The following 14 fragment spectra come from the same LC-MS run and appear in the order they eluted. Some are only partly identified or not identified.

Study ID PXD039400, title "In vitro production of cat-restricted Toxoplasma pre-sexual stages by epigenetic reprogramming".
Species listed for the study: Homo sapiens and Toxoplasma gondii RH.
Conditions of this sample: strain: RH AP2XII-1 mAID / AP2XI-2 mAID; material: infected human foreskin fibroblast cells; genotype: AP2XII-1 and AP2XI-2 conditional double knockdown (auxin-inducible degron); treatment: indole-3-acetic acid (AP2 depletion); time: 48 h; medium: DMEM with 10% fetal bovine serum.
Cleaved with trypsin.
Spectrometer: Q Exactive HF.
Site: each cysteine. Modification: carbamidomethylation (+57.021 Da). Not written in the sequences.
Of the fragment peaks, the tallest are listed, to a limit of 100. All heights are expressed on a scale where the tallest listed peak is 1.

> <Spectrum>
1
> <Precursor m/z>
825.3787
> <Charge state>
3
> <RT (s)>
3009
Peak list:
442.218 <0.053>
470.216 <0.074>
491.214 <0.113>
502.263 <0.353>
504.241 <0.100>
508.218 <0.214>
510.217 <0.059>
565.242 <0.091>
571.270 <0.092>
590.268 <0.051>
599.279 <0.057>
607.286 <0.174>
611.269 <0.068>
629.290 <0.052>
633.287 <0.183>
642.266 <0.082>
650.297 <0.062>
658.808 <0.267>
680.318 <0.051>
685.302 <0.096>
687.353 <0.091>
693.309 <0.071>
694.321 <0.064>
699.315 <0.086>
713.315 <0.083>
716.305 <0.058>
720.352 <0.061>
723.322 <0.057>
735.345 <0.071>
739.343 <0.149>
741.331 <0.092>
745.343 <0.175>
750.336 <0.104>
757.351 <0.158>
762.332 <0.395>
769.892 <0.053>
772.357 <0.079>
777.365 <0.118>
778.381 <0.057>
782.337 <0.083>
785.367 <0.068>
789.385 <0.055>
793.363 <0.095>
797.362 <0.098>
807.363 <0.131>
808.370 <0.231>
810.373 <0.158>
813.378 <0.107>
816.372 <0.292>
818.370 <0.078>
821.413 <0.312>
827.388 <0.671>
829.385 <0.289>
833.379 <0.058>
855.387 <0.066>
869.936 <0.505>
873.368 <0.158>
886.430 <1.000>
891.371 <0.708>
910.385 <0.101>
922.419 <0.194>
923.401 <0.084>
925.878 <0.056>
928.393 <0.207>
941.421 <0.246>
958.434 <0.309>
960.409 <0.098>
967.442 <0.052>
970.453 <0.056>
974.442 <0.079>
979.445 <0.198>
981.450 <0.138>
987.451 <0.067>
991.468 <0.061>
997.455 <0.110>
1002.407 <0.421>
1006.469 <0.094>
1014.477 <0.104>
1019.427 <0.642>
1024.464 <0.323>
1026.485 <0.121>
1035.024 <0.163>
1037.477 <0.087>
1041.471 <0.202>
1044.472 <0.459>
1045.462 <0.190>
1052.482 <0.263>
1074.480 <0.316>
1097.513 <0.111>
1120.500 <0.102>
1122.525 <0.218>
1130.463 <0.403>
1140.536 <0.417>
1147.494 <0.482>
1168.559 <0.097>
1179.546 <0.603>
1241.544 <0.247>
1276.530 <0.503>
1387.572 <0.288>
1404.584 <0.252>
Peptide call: HSSSSLSAAPTAAGGM(ox)SAPTADPTER selected as M+1 - 85%
Peak labels:
886.430	y8
502.263	y4
757.351	b8
810.373	b9-18
739.343	b8-18
1026.485	b11
1097.513	b12
1168.559	b13
772.357	y7-17
599.279	b6
789.385	y7

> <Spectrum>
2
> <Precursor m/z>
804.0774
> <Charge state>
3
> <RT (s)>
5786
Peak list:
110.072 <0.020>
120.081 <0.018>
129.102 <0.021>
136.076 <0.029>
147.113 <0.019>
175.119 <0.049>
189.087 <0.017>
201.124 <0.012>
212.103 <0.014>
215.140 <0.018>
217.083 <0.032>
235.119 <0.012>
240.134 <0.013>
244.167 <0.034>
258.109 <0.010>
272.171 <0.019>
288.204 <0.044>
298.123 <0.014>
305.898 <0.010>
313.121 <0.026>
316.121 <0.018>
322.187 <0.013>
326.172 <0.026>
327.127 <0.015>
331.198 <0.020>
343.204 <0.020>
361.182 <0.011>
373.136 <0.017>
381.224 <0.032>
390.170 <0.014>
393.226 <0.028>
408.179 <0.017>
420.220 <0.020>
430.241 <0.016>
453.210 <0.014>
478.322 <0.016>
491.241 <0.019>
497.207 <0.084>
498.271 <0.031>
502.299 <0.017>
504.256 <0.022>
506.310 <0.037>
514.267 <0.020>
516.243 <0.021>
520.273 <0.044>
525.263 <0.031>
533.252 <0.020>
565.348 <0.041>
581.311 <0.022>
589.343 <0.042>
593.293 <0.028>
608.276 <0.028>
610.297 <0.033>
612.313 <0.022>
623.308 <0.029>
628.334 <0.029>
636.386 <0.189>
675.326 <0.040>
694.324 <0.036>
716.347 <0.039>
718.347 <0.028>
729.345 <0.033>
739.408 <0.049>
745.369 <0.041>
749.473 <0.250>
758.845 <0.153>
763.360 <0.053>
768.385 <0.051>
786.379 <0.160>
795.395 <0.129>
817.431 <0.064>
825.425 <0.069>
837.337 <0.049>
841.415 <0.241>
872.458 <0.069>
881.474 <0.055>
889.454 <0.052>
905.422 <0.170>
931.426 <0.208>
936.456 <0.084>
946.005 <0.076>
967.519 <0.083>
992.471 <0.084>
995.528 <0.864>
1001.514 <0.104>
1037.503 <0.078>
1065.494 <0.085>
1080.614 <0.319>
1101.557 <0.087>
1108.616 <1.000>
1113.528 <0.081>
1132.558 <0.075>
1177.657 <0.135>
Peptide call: TDSSQQQRPAADTCIIAALHPK selected as M+2 - 90%
Peak labels:
749.473	y7
931.426	b8
636.386	y6
881.474	y16(2+)
565.348	y5
244.167	y2
381.224	y3
217.083	b2
129.102	y1-18
110.072	imm H
147.113	y1
189.087	a2
373.136	b4-18

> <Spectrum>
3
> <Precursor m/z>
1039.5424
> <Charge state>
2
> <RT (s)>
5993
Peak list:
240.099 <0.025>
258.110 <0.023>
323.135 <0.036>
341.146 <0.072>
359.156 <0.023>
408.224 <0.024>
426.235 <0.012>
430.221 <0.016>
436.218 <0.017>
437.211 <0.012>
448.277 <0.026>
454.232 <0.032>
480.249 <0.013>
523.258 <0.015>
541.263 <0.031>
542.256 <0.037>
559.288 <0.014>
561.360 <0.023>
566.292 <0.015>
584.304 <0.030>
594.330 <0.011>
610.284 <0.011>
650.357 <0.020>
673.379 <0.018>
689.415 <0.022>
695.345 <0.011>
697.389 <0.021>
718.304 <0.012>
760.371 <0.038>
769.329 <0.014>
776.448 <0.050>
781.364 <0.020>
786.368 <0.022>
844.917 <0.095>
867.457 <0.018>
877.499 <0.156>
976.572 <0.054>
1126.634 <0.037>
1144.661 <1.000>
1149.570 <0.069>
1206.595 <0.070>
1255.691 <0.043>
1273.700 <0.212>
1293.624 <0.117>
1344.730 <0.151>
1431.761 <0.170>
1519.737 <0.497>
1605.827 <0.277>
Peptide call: EQTLSSSAEPAVTSQISTLK selected as M+1 - 99%
Peak labels:
1144.661	y11
1605.827	y16
1273.700	y12
1431.761	y14
877.499	y8
1344.730	y13
341.146	b3-18
976.572	y9
776.448	y7
1255.691	y12-18
542.256	b5-17
1126.634	y11-18
454.232	b4-18
541.263	b5-18
584.304	int PAVTSQ
448.277	y4
240.099	b2-18
561.360	y5
359.156	b3
258.110	b2
689.415	y6
786.368	b8-18

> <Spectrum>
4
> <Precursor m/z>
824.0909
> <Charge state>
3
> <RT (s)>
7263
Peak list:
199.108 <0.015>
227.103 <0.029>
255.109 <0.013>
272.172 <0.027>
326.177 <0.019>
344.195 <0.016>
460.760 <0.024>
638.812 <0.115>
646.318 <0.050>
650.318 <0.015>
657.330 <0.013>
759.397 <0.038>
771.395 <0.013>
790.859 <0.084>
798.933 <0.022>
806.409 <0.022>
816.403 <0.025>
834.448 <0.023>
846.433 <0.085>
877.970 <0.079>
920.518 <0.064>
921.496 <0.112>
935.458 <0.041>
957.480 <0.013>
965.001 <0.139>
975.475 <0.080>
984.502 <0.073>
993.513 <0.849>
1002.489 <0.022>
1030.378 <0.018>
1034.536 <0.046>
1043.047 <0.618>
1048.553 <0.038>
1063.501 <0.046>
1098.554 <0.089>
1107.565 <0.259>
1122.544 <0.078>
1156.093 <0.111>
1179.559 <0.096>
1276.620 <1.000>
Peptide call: GTPEVGSSSASVVLYDVQHQRPR selected as M+1 - 99%
Peak labels:
993.513	y18(2+)
1043.047	y19(2+)
1107.565	y20(2+)
965.001	y17(2+)
1156.093	y21(2+)
1098.554	y20-18(2+)
877.970	y15(2+)
984.502	y18-18(2+)
920.518	y7
1034.536	y19-17(2+)
227.103	int PE
272.172	y2
460.760	y7(2+)
834.448	y14(2+)
798.933	y13(2+)
199.108	int TP

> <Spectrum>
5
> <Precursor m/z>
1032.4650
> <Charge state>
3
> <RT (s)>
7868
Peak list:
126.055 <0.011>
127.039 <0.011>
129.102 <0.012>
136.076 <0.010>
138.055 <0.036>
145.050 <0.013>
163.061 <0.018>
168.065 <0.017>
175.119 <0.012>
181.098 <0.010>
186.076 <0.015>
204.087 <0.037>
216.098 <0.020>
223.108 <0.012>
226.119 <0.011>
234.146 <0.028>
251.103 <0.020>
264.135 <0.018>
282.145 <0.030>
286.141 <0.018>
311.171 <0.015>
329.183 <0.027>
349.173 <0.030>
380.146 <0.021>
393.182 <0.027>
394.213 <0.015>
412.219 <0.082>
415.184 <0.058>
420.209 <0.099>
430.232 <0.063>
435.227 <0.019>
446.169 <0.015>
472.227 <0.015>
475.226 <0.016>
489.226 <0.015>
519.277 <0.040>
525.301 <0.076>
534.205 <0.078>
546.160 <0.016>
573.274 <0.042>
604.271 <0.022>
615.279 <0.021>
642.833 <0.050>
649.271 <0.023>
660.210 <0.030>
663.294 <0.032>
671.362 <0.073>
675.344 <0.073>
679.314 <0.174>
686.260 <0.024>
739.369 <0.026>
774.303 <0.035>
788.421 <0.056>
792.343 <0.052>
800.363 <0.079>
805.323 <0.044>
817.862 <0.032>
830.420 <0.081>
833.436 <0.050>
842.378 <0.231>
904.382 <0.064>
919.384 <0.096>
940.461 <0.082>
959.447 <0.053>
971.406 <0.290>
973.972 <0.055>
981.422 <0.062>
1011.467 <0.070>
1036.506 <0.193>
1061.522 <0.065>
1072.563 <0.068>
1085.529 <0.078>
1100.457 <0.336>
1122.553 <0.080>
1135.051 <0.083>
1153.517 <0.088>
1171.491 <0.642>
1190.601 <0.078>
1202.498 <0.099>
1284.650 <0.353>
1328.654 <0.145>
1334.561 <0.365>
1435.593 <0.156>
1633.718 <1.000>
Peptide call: NTLTINCGSDGSLQPTTYAEEYCVADSK selected as M+1 - 98%
Peak labels:
1633.718	y14
1171.491	y10
1334.561	y11
1100.457	y9
971.406	y8
842.378	y7
679.314	y6
1435.593	y12
420.209	y4
1202.498	b12-18
412.219	b4-18
800.363	b7-17
525.301	b5-18
430.232	b4
519.277	y5
349.173	y3
234.146	y2
329.183	b3
216.098	b2
286.141	int VAD
446.169	int CVAD
311.171	b3-18
129.102	y1-18
226.119	int QP
136.076	imm Y

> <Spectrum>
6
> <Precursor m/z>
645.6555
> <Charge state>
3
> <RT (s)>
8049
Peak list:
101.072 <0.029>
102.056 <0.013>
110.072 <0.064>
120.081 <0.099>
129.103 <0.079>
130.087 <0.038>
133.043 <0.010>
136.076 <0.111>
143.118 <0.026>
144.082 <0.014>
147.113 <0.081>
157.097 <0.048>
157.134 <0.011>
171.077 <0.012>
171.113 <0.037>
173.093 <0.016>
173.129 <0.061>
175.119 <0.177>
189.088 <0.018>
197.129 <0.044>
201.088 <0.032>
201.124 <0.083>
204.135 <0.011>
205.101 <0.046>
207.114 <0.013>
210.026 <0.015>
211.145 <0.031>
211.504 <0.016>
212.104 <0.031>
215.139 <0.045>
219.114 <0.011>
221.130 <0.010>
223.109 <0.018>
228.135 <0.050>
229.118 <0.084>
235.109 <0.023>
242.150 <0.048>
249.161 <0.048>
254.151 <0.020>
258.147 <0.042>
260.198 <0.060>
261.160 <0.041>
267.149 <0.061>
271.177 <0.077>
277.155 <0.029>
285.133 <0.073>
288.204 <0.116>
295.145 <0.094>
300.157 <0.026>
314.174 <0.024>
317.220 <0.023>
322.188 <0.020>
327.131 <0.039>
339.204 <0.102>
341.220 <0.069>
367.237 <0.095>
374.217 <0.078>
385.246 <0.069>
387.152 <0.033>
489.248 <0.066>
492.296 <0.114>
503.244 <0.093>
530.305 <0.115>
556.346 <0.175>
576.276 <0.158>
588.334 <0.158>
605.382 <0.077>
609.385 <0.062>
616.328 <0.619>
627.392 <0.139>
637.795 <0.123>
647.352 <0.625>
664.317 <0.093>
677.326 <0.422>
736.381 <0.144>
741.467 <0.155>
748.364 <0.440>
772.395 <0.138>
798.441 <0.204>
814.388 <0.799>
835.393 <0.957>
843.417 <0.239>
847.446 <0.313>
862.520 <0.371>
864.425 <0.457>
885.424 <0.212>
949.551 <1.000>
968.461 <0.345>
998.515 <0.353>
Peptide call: HFAFLPEGSLSATSDQAR selected as M+1 - 99%
Peak labels:
835.393	y8
616.328	b5
748.364	y7
677.326	y6
968.461	b9-18
175.119	y1
576.276	y5
588.334	a5
120.081	imm F
503.244	b4
374.217	y3
285.133	b2
489.248	y4
110.072	imm H
258.147	int GSL
101.072	imm Q
102.056	imm E

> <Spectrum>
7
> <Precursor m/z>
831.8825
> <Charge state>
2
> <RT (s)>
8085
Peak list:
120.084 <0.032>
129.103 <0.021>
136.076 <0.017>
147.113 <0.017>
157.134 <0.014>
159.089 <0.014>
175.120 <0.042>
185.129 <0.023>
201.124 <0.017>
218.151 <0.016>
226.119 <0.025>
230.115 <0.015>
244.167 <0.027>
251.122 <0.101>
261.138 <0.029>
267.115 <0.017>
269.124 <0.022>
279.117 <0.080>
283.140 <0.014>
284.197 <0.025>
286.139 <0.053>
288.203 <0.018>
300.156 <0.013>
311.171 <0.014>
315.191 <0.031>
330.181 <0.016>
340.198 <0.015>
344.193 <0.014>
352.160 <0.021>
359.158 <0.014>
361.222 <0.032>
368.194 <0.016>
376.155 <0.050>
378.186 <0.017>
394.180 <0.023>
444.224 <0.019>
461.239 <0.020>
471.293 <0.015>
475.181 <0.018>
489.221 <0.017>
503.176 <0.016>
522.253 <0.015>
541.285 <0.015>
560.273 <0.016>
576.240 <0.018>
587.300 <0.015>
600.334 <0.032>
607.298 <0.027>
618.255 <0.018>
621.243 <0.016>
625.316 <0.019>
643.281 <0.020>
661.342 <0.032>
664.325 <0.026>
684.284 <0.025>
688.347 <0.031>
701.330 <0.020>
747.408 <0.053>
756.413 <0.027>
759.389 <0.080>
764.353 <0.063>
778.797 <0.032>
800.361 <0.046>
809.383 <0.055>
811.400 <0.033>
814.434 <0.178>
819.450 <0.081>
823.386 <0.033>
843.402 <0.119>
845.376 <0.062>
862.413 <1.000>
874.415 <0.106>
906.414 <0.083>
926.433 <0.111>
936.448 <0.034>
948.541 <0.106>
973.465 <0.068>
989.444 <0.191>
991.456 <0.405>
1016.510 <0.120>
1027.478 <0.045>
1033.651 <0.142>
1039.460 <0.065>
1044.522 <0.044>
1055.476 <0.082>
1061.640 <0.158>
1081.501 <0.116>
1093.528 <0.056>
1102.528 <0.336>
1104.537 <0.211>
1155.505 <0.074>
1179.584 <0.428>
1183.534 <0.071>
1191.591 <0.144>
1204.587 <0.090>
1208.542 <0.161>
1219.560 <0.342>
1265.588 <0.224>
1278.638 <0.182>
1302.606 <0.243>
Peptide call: MFVTQEDFEM(ox)AVAK selected as M+1 - 90%
Peak labels:
926.433	y8
251.122	a2
1055.476	y9
279.117	b2
1183.534	y10
747.408	y7-64
811.400	y7
600.334	y6-64
607.298	b5
129.103	y1-18
147.113	y1
201.124	y2-17
378.186	b3
218.151	y2
471.293	y5-64

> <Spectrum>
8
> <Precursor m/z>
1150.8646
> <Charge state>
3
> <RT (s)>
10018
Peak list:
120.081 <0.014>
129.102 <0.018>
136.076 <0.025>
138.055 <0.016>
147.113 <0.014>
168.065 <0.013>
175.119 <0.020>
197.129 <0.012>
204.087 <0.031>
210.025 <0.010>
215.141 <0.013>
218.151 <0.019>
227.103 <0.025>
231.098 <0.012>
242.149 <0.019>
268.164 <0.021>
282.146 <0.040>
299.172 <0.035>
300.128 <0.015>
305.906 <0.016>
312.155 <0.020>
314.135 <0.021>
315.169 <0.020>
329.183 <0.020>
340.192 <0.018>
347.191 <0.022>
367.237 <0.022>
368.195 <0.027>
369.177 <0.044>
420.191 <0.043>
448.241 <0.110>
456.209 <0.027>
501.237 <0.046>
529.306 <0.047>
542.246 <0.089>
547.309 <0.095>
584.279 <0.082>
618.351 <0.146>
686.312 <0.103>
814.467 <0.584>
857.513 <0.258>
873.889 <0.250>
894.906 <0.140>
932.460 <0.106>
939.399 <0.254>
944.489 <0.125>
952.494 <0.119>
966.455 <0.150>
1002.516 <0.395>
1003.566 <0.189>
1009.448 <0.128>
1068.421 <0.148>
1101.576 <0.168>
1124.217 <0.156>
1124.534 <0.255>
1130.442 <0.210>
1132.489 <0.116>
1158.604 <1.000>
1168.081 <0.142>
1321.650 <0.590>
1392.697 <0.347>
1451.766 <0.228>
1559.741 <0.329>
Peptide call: QGLSSFTIQDGSHCNDFYAYGGTEPVAVTEAK selected as M+1 - 85%
Peak labels:
1158.604	y12
1321.650	y13
814.467	y8
1392.697	y14
939.399	b17-17(2+)
1101.576	y11
966.455	y18(2+)
618.351	y6
944.489	b9-18
448.241	y4
547.309	y5
529.306	y5-18
369.177	b4-17
282.146	b3-17
299.172	b3
456.209	b5-17
368.195	b4-18
227.103	int EP
136.076	imm Y
347.191	y3
268.164	int PVA
329.183	y3-18
218.151	y2
242.149	int IQ
129.102	y1-18
147.113	y1
120.081	imm F
215.141	int TI
197.129	int PV
231.098	int TE

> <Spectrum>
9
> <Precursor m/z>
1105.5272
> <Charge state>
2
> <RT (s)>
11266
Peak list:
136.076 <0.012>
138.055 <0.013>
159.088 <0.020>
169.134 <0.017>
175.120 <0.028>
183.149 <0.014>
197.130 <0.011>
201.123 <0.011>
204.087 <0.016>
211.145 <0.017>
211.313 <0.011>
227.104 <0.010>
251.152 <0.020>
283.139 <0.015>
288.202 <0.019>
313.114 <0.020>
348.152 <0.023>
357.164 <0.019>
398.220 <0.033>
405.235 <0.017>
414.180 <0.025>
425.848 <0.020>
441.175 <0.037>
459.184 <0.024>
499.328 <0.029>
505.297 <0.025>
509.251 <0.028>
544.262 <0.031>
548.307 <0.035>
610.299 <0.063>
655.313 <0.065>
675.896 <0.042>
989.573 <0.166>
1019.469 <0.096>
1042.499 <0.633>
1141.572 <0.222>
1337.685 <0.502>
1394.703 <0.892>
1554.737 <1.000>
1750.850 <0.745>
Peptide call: AGSDQPVCGPVVSQFEQTFR selected as M+1 - 90%
Peak labels:
1554.737	y13
1394.703	y12
1750.850	y15
1042.499	y8
1337.685	y11
1141.572	y9
655.313	b7
610.299	int PVCGPV
441.175	b5-18
175.120	y1
414.180	int PVCG
459.184	b5
313.114	b4-18
169.134	int PV-28
197.130	int PV

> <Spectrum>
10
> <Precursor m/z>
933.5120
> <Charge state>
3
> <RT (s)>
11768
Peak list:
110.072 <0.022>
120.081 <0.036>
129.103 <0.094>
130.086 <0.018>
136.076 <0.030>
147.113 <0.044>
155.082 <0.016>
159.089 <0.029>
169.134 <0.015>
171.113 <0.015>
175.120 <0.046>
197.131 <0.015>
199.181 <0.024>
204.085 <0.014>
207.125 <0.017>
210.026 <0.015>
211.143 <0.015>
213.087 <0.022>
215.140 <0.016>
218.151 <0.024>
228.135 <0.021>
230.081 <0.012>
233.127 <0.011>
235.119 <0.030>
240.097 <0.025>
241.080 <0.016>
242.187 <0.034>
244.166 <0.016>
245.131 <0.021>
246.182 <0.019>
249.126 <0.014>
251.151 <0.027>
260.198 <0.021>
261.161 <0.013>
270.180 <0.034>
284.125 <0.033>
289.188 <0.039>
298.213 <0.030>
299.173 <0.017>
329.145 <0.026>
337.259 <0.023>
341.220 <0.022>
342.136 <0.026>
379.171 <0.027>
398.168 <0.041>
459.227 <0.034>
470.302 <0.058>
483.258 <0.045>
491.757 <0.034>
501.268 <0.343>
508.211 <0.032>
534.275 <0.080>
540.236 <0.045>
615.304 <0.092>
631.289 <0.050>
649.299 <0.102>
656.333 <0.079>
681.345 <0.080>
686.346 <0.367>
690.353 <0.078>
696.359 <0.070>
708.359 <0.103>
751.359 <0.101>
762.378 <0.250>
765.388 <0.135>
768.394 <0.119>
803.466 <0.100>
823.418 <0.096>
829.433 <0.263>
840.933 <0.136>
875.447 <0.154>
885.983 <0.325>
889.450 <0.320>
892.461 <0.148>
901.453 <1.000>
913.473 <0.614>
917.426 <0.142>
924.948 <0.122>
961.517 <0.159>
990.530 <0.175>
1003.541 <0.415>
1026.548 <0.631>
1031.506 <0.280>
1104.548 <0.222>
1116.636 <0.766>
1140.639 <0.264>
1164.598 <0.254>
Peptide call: LKLDGPEHILPHGSYLINLANPDAAK selected as M+2 - 99%
Peak labels:
1116.636	b10
1026.548	y10
913.473	y9
1003.541	b9
686.346	y7
501.268	y5
885.983	b16(2+)
829.433	b15(2+)
990.530	b18-18(2+)
840.933	y16(2+)
129.103	y1-18
615.304	y6
470.302	b4
483.258	y5-18
147.113	y1
398.168	int ANPD
289.188	y3
242.187	b2
284.125	int GPE
136.076	imm Y
235.119	int PH
251.151	int HI
379.171	int PHGS
218.151	y2
337.259	b3-18
110.072	imm H
341.220	int LIN
213.087	int PD
228.135	int IN
130.086	y1-17
299.173	int NLA
207.125	int PH-28
155.082	int GP
169.134	b3-18(2+)
211.143	int LP

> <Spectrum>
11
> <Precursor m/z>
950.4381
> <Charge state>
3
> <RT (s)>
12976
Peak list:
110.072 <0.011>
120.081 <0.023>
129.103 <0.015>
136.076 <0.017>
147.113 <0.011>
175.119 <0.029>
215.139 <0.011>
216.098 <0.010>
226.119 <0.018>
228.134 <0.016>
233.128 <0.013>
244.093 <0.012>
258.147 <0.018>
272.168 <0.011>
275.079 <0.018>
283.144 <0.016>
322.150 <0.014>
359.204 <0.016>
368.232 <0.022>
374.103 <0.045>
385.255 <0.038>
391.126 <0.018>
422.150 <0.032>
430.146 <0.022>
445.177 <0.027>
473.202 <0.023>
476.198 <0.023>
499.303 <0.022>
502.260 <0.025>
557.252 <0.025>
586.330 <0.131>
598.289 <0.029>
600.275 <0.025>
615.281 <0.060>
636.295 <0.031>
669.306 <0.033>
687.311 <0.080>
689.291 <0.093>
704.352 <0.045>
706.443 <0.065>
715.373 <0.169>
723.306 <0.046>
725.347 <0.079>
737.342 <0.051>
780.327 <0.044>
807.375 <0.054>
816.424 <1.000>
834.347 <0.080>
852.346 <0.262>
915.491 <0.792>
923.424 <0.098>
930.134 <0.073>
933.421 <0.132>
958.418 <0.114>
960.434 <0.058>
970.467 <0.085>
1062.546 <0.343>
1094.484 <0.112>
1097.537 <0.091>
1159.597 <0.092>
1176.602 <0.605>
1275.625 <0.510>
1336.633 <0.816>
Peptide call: QDM(ox)VTDKEFDSTVCNFVTESNPLR selected as M+1 - 99%
Peak labels:
816.424	y7
1336.633	y11
915.491	y8
1176.602	y10
1062.546	y9
715.373	y6
586.330	y5
374.103	b3-17
385.255	y3
422.150	int CNF
175.119	y1
120.081	imm F
473.202	b8-18(2+)
368.232	y3-17
499.303	y4
258.147	int KE
391.126	b3
275.079	int CN
244.093	b2
216.098	a2

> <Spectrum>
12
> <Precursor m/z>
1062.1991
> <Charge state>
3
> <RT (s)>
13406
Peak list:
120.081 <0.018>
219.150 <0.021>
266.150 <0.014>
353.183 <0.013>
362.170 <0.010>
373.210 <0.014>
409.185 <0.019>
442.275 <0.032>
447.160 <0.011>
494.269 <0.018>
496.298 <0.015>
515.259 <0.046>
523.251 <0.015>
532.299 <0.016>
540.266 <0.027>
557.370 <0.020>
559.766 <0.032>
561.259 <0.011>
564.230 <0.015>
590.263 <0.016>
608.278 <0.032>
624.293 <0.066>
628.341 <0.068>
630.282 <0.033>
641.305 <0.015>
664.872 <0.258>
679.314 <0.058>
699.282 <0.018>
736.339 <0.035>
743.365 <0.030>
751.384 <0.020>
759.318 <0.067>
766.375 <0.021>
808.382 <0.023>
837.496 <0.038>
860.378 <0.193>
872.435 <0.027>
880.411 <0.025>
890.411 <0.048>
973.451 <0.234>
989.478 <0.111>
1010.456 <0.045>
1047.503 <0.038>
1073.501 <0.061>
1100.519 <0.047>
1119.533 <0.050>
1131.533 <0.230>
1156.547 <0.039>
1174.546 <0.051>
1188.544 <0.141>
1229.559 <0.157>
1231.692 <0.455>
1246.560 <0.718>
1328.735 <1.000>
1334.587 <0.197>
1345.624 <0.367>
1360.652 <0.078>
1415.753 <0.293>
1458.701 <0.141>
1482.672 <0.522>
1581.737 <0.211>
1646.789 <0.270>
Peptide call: EAAHAQAGPGVEELSSSFSPPAPEVLEHALR selected as M+1 - 99%
Peak labels:
1328.735	y12
1231.692	y11
1415.753	y13
664.872	y12(2+)
1229.559	b13-18
989.478	b11
1360.652	b14
624.293	b13(2+)
679.314	b7
890.411	b10
1100.519	b12-18
837.496	y7
736.339	b8
608.278	b6
559.766	b12(2+)
409.185	b4
120.081	imm F
590.263	b6-18
532.299	y9(2+)
496.298	y4
266.150	int PPA
353.183	int SPPA

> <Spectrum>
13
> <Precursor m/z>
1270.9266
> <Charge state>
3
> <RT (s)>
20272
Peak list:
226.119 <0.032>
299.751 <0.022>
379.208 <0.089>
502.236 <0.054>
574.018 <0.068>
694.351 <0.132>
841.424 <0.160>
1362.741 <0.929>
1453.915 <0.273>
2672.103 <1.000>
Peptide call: SWVEEPCESINEPQCPAGFETPPTLLFSLDGFR selected as M+1 - 55%
Peak labels:
1362.741	y12
841.424	y7
694.351	y6
379.208	y3
226.119	int PQ

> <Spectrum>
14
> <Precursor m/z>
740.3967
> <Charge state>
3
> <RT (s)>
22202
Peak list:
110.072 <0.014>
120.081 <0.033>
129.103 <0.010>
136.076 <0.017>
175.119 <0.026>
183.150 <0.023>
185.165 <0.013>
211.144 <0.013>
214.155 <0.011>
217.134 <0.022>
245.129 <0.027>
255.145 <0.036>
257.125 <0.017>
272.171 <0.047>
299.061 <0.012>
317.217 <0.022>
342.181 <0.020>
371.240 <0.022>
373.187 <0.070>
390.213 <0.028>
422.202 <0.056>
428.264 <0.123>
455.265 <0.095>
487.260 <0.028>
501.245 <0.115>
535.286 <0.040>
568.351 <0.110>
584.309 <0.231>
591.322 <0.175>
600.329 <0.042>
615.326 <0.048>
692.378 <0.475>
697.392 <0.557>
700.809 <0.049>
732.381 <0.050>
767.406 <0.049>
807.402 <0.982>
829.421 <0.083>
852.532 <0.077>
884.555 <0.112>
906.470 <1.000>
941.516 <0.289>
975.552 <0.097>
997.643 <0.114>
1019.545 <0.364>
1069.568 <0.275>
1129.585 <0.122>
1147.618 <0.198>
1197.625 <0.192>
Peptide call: LPPFLEPFQQLVDTYGVPR selected as M+3 - 98%
Peak labels:
906.470	y8
807.402	y7
697.392	b6
692.378	y6
1019.545	y9
941.516	b8
1069.568	b9
584.309	int PPFLE
1147.618	y10
1197.625	b10
591.322	y5
428.264	y4
1129.585	y10-18
501.245	int PFQQ
568.351	b5
455.265	b4
373.187	int PFQ
272.171	y2
255.145	y2-17
120.081	imm F
245.129	int PF
175.119	y1
183.150	a2
217.134	int PF-28
371.240	y3
342.181	int PPF
136.076	imm Y
257.125	int QQ
211.144	b2